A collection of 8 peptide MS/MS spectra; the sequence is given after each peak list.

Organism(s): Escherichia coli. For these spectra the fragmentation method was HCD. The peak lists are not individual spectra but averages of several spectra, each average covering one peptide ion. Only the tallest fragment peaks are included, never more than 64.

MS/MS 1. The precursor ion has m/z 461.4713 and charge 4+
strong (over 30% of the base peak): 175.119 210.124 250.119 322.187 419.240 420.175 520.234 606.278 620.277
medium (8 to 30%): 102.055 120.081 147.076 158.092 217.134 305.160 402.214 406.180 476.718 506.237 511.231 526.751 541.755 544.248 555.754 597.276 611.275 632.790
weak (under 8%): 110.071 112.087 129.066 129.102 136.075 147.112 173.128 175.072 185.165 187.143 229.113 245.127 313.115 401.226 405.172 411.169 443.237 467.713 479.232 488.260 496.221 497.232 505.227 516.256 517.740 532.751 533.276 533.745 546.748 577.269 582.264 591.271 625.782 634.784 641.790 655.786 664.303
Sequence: SSSSLLPELSAEANPFR with a potassium ion in place of a proton (+37.956 Da) (unlocalised) 0.90
Fragment annotation: 175.119: y1 | 322.187: y2 | 419.240: y3 | 210.124: y3^2+ | 634.784: y11^2+ | 175.072: b2 | 158.092: y1-NH3 | 305.160: y2-NH3 | 401.226: y3-H2O | 402.214: y3-NH3 | 516.256: y4-NH3 | 625.782: y11-H2O^2+ | 147.076: a2 | 102.055: imm. E | 112.087: imm. R-NH3 | 120.081: imm. F

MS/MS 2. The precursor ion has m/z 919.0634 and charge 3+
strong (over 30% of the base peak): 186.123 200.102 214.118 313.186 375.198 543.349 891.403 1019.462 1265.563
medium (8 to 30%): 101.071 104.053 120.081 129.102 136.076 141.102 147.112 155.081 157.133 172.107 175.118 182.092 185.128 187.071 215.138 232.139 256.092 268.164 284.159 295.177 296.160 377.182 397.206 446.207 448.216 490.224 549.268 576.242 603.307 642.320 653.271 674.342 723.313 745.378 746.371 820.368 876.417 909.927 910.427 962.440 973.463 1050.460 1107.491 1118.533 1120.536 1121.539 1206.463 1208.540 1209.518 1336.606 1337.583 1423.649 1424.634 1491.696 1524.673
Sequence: NVGSFDNNDENVGSGMVGAPACGDVMK[+71.0371] 0.90
PTMs: propionamide on K27
Formula: C111H175N33O43S3
Calculated monoisotopic mass: 2754.1684 Da
Share of listed intensity explained: 30%
Residues the ladder does not order: N1-V2, G3-N11, V12-M16, P20-A21, C22-K27
Fragment annotation: 723.313: y6 | 891.403: y8 | 446.207: y8^2+ | 962.440: y9 | 1019.462: y10 | 1118.533: y11 | 214.118: b2 | 1206.463: b11 | 186.123: a2 | 104.053: imm. M | 120.081: imm. F

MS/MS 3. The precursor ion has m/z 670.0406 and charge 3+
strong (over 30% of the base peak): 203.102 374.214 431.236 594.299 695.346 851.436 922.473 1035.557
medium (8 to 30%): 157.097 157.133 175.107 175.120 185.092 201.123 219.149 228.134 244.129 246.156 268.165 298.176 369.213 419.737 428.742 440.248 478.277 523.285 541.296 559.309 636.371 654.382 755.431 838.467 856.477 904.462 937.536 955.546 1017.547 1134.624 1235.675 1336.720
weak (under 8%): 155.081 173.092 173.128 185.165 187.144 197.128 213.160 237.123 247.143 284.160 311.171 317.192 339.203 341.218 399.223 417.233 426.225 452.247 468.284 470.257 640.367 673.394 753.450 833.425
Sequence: TTLTAAITTVLAK[+27.9949]TYGGAAR 0.99
PTMs: formylation on K13
Formula: C88H150N24O29
Calculated monoisotopic mass: 2007.1001 Da
Share of listed intensity explained: 80%
Residues the ladder does not order: L3-T4
Fragment annotation: 175.120: y1 | 246.156: y2 | 317.192: y3 | 374.214: y4 | 431.236: y5 | 594.299: y6 | 695.346: y7 | 851.436: y8 | 426.225: y8^2+ | 922.473: y9 | 1035.557: y10 | 1134.624: y11 | 1235.675: y12 | 1336.720: y13 | 203.102: b2 | 417.233: b4 | 559.309: b6 | 833.425: y8-H2O | 904.462: y9-H2O | 1017.547: y10-H2O | 185.092: b2-H2O | 298.176: b3-H2O | 399.223: b4-H2O | 470.257: b5-H2O | 541.296: b6-H2O | 654.382: b7-H2O | 755.431: b8-H2O | 856.477: b9-H2O | 955.546: b10-H2O | 175.107: a2 | 155.081: int. TA-H2O | 173.092: int. TA | 173.128: int. TV-CO | 185.165: int. VL-CO | 201.123: int. TV | 213.160: int. VL | 228.134: int. AK[+27.9949] | 244.129: int. TAA | 341.218: int. LAK[+27.9949]

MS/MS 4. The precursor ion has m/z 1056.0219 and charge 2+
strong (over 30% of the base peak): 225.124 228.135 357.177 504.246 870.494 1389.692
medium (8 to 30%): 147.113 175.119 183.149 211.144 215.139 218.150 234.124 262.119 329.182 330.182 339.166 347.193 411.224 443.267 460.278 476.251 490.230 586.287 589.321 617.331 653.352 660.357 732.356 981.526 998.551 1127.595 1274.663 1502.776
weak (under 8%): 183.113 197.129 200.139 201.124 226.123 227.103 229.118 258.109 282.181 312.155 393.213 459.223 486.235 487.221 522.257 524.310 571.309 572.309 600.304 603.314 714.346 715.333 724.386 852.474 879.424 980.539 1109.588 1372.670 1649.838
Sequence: M[+15.9949]SLNFLDFEQPIAELEAK 0.99
PTMs: oxidation on M1
Formula: C95H147N21O31S
Calculated monoisotopic mass: 2110.0293 Da
Share of listed intensity explained: 56%
Residues the ladder does not order: M1-N4, P11-I12
Fragment annotation: 147.113: y1 | 218.150: y2 | 347.193: y3 | 460.278: y4 | 589.321: y5 | 660.357: y6 | 870.494: y8 | 998.551: y9 | 1127.595: y10 | 1274.663: y11 | 1389.692: y12 | 1502.776: y13 | 1649.838: y14 | 200.139: y2-H2O | 201.124: y2-NH3 | 329.182: y3-H2O | 571.309: y5-H2O | 980.539: y9-H2O | 981.526: y9-NH3 | 1109.588: y10-H2O | 1372.670: y12-NH3 | 183.149: int. PI-CO | 211.144: int. PI | 226.123: int. QP | 228.135: int. LN | 229.118: int. LD | 234.124: int. NF-CO | 258.109: int. EQ | 262.119: int. NF | 282.181: int. PIA | 411.224: int. PIAE | 490.230: int. NFLD | 524.310: int. PIAEL | 653.352: int. PIAELE

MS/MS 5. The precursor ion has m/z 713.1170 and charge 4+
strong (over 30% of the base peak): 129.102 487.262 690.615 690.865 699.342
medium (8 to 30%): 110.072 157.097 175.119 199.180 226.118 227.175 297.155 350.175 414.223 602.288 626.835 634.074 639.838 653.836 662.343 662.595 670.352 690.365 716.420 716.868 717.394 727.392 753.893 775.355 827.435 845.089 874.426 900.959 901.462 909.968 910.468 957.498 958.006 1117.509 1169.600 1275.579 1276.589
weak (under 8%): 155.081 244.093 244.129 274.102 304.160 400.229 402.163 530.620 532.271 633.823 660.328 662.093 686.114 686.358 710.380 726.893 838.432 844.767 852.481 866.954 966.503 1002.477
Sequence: ILAM[+43.0058]LGDSVTTDHISPAGSIKPDSPAGR 0.90
PTMs: carbamylation on M4
Formula: C121H201N35O42S
Calculated monoisotopic mass: 2848.4389 Da
Share of listed intensity explained: 36%
Residues the ladder does not order: A3-D12, P16-I20, P25-G27
Fragment annotation: 175.119: y1 | 400.229: y4 | 487.262: y5 | 602.288: y6 | 699.342: y7 | 350.175: y7^2+ | 827.435: y8 | 414.223: y8^2+ | 626.835: y13^2+ | 670.352: y14^2+ | 726.893: y15^2+ | 530.620: y16^3+ | 227.175: b2 | 199.180: a2 | 226.118: int. PAG | 110.072: imm. H | 727.392: y15^2+ iso1

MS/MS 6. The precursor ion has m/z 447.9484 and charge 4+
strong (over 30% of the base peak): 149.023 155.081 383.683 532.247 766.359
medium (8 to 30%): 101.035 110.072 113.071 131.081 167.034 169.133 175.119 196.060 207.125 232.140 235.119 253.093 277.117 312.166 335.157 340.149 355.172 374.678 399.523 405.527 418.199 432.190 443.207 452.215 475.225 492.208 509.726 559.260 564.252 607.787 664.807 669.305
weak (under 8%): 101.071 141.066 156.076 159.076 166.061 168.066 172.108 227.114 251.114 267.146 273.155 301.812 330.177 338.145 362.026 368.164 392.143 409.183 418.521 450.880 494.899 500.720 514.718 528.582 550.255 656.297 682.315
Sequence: [+100.0160]-GTAMNPVDHPHGGGEGR 0.99
PTMs: succinylation on the N-terminus
Formula: C72H109N25O27S
Calculated monoisotopic mass: 1787.7645 Da
Share of listed intensity explained: 52%
Residues the ladder does not order: G1-M4, G14-E15
Fragment annotation: 175.119: y1 | 232.140: y2 | 418.199: y4 | 475.225: y5 | 532.247: y6 | 669.305: y7 | 335.157: y7^2+ | 766.359: y8 | 383.683: y8^2+ | 452.215: y9^2+ | 301.812: y9^3+ | 509.726: y10^2+ | 340.149: y10^3+ | 559.260: y11^2+ | 607.787: y12^2+ | 405.527: y12^3+ | 664.807: y13^2+ | 374.678: y8-H2O^2+ | 443.207: y9-H2O^2+ | 500.720: y10-H2O^2+ | 550.255: y11-H2O^2+ | 656.297: y13-NH3^2+ | 207.125: int. HP-CO | 235.119: int. HP | 253.093: int. DH | 110.072: imm. H

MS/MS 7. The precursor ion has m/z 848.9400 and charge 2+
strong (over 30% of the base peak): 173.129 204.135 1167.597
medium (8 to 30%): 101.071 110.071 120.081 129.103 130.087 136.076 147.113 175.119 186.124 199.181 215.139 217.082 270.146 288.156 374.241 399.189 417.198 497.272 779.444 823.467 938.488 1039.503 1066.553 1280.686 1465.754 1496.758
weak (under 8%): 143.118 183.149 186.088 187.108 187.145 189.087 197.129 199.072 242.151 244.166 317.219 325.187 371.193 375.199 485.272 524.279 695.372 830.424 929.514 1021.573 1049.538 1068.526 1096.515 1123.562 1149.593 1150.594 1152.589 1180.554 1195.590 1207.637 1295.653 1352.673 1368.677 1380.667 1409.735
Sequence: SISEITQDSLVQGLGK and a sodium ion in place of a proton (+21.982 Da), position not fixed by the fragments 0.99
Fragment annotation: 147.113: y1 | 204.135: y2 | 317.219: y3 | 374.241: y4 | 938.488: y9 | 1066.553: y10 | 1167.597: y11 | 1280.686: y12 | 1409.735: y13 | 1496.758: y14 | 288.156: b3 | 417.198: b4 | 1096.515: b10 | 1195.590: b11 | 1380.667: b13 | 129.103: y1-H2O | 130.087: y1-NH3 | 186.124: y2-H2O | 187.108: y2-NH3 | 485.272: y5-NH3 | 1149.593: y11-H2O | 270.146: b3-H2O | 399.189: b4-H2O | 173.129: a2 | 1068.526: a10 | 1352.673: a13 | 186.088: int. QG | 187.145: int. IT-CO | 189.087: int. SE-CO | 197.129: int. IT-H2O | 199.072: int. SE-H2O | 215.139: int. IT | 217.082: int. SE | 101.071: imm. Q | 1150.594: y11-H2O iso1

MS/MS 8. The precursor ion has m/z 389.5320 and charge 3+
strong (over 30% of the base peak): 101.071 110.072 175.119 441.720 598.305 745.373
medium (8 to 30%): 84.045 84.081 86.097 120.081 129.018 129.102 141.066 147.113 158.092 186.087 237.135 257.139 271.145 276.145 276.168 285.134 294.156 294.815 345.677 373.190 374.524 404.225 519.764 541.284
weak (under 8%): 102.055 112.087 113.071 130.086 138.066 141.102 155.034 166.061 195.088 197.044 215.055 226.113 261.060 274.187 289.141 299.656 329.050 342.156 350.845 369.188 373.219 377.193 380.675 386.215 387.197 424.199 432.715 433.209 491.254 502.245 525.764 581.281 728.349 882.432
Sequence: [+57.0215]-AGVHFGHQTR 0.99
PTMs: carbamidomethylation on the N-terminus
Formula: C50H75N19O14
Calculated monoisotopic mass: 1165.5741 Da
Share of listed intensity explained: 74%
Residues the ladder does not order: none
Fragment annotation: 175.119: y1 | 276.168: y2 | 404.225: y3 | 541.284: y4 | 271.145: y4^2+ | 598.305: y5 | 299.656: y5^2+ | 745.373: y6 | 373.190: y6^2+ | 882.432: y7 | 441.720: y7^2+ | 294.815: y7^3+ | 491.254: y8^2+ | 519.764: y9^2+ | 186.087: b2 | 386.215: y3-H2O | 387.197: y3-NH3 | 581.281: y5-NH3 | 728.349: y6-NH3 | 432.715: y7-H2O^2+ | 433.209: y7-NH3^2+ | 101.071: a1 | 158.092: a2 | 195.088: int. GH | 237.135: int. VH | 257.139: int. HF-CO | 285.134: int. HF | 294.156: int. GVH | 342.156: int. HFG | 424.199: int. GHQT | 84.045: imm. Q-NH3 | 110.072: imm. H | 112.087: imm. R-NH3 | 120.081: imm. F